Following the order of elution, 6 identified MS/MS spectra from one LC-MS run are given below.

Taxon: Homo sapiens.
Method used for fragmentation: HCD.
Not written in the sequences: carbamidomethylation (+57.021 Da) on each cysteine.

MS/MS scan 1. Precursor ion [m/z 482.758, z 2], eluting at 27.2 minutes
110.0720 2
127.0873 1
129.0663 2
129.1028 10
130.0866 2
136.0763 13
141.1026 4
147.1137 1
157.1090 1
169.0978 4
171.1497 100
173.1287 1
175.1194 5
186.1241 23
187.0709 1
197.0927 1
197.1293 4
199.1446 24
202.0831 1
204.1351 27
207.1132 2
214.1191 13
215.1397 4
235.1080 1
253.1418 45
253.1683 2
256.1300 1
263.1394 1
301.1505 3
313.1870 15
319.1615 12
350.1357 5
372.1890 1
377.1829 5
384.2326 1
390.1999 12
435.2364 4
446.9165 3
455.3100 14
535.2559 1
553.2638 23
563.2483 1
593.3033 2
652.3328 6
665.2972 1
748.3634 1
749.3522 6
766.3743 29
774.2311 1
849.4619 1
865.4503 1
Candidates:
1. VVNVYADGK (prob. 0.99)
Modifications: none
Matched intensity: 76%
What each peak is: y1-H2O (129.1028) | y1-NH3 (130.0866) | immonium Y (136.0763) | y1 (147.1137) | a2 (171.1497) | y2-H2O (186.1241) | internal AD (187.0709) | b2 (199.1446) | y2 (204.1351) | internal YA-CO (207.1132) | internal VN (214.1191) | internal YA (235.1080) | internal VY (263.1394) | y3-H2O (301.1505) | b3 (313.1870) | y3 (319.1615) | internal YAD (350.1357) | y4-H2O (372.1890) | internal NVY (377.1829) | y4 (390.1999) | y5-H2O (535.2559) | y5 (553.2638) | y6 (652.3328) | y7-H2O (748.3634) | y7-NH3 (749.3522) | y7 (766.3743) | y8 (865.4503)

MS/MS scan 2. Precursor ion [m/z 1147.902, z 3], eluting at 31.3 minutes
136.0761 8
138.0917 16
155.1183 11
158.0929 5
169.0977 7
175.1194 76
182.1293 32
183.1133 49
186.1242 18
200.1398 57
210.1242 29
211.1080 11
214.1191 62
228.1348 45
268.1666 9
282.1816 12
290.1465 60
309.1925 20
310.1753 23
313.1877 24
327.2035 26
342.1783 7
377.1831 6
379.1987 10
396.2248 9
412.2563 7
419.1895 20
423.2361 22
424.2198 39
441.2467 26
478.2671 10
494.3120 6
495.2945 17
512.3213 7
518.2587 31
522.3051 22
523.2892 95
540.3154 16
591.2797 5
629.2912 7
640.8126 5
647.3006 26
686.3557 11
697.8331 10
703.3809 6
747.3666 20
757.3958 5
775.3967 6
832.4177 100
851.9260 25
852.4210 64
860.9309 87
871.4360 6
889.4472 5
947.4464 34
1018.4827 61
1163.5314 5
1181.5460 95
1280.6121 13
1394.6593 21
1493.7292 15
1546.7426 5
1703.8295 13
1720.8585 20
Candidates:
1. SAETM[+15.9949]ELKWVSSSLRQVVNVYADGKEVEDR (prob. 0.90)
Modifications: oxidation on M5
Matched intensity: 68%
What each peak is: immonium Y (136.0761) | y1-NH3 (158.0929) | y1 (175.1194) | internal GK (186.1242) | internal QV-CO (200.1398) | internal VN (214.1191) | internal QV (228.1348) | y2 (290.1465) | internal VVN (313.1877) | internal QVV (327.2035) | internal NVY (377.1831) | y6-H2O^2 (379.1987) | internal VVNV (412.2563) | y3 (419.1895) | internal QVVN (441.2467) | y4 (518.2587) | y10^2 (591.2797) | y5-H2O (629.2912) | y11^2 (640.8126) | y5 (647.3006) | y12^2 (697.8331) | y13^2 (747.3666) | y6 (775.3967) | y7 (832.4177) | y15-H2O^2 (851.9260) | b15-H2O^2 (852.4210) | y15^2 (860.9309) | y8 (947.4464) | y9 (1018.4827) | y10-H2O (1163.5314) | y10 (1181.5460) | y11 (1280.6121) | y12 (1394.6593) | y13 (1493.7292) | y15 (1720.8585)

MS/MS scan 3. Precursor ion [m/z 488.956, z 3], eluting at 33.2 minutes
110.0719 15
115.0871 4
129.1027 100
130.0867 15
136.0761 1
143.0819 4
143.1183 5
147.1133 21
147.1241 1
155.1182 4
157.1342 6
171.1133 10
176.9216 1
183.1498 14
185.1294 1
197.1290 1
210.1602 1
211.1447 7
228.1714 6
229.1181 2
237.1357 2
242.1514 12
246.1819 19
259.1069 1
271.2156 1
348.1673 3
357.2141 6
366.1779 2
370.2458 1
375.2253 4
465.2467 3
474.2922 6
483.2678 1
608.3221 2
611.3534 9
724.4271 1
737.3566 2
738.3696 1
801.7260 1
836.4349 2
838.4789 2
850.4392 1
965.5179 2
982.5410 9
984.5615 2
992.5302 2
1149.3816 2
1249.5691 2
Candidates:
1. KVAALGSNLHVEVK (prob. 0.99)
Modifications: none
Matched intensity: 76%
What each peak is: immonium H (110.0719) | y1-H2O (129.1027) | y1-NH3 (130.0867) | y1 (147.1133) | b2-H2O (210.1602) | b2-NH3 (211.1447) | b2 (228.1714) | internal VAA (242.1514) | y2 (246.1819) | internal GSN (259.1069) | a3 (271.2156) | internal HVE-H2O (348.1673) | y3-H2O (357.2141) | internal HVE (366.1779) | b4 (370.2458) | y3 (375.2253) | internal HVEV (465.2467) | y4 (474.2922) | y5 (611.3534) | y7 (838.4789) | y9 (982.5410)

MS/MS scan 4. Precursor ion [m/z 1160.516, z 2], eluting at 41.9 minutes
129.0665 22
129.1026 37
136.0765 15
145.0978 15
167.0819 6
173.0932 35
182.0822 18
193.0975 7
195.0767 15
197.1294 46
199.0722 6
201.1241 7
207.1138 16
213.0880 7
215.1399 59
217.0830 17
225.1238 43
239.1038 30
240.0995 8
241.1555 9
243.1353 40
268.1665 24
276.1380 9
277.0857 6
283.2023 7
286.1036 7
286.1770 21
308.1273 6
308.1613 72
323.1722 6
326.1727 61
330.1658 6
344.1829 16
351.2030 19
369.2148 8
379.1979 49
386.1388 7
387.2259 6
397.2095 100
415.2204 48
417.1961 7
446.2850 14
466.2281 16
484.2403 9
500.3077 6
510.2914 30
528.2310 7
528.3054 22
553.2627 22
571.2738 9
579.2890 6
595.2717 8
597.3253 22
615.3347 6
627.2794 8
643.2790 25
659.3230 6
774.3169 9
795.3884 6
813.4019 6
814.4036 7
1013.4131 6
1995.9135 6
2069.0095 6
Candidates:
1. EITALSSEIESEQEMKEM[+15.9949]GY (prob. 0.95)
Modifications: oxidation on M18
Matched intensity: 59%
What each peak is: immonium Y (136.0765) | internal TA-CO (145.0978) | internal TA (173.0932) | y1 (182.0822) | internal SE-H2O (199.0722) | internal LS (201.1241) | a2 (215.1399) | internal SE (217.0830) | b2-H2O (225.1238) | y2 (239.1038) | b2 (243.1353) | internal ITA-H2O (268.1665) | internal EM[+15.9949] (277.0857) | internal ITA (286.1770) | b3-H2O (326.1727) | internal SEI (330.1658) | b3 (344.1829) | y3 (386.1388) | a4 (387.2259) | b4-H2O (397.2095) | b4 (415.2204) | a5 (500.3077) | b5-H2O (510.2914) | b5 (528.3054) | b6-H2O (597.3253) | b6 (615.3347) | y5 (643.2790) | y6 (774.3169) | b8-H2O (813.4019) | y8-H2O (1013.4131)

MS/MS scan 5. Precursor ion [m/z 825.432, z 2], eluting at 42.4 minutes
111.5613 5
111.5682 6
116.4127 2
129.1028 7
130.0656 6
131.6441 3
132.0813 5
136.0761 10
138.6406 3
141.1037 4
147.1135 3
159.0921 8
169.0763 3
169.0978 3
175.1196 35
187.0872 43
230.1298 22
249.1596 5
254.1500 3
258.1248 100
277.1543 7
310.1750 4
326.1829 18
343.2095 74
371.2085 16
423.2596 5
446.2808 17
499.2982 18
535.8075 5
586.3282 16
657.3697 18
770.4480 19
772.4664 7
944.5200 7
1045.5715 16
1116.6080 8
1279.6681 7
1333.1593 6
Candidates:
1. QQLYTDKVSYLYK isolated at M+1 (prob. 0.90)
Modifications: none
Matched intensity: 11%
What each peak is: y1-H2O (129.1028) | immonium Y (136.0761) | y1 (147.1135) | y2 (310.1750) | y3 (423.2596) | y4 (586.3282) | y9 (1116.6080) | y10 (1279.6681)

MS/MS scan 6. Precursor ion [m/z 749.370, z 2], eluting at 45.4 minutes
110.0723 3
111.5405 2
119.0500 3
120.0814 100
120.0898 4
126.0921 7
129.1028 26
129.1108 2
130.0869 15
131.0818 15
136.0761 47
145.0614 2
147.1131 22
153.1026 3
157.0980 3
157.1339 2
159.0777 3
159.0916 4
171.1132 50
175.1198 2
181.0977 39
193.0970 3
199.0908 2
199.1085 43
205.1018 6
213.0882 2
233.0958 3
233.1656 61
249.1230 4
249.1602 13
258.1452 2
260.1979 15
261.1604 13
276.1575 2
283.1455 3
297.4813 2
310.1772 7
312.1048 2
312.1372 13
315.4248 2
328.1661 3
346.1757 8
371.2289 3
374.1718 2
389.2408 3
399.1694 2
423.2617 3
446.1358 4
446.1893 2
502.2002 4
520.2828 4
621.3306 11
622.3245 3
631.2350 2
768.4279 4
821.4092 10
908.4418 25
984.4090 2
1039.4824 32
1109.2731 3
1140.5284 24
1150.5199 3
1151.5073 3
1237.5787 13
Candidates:
1. LFPTMSAETMELK (prob. 0.99)
Modifications: none
Matched intensity: 76%
What each peak is: immonium F (120.0814) | y1-H2O (129.1028) | y1-NH3 (130.0869) | internal SA-CO (131.0818) | y1 (147.1131) | internal SA (159.0777) | internal PT-CO (171.1132) | internal PT-H2O (181.0977) | internal PT (199.1085) | internal TM-CO (205.1018) | internal TM (233.0958) | a2 (233.1656) | y2 (260.1979) | b2 (261.1604) | internal FPT-H2O (328.1661) | internal FPT (346.1757) | y3-H2O (371.2289) | y3 (389.2408) | y4 (520.2828) | y5 (621.3306) | y7 (821.4092) | y8 (908.4418) | y9 (1039.4824) | y10 (1140.5284) | y11 (1237.5787)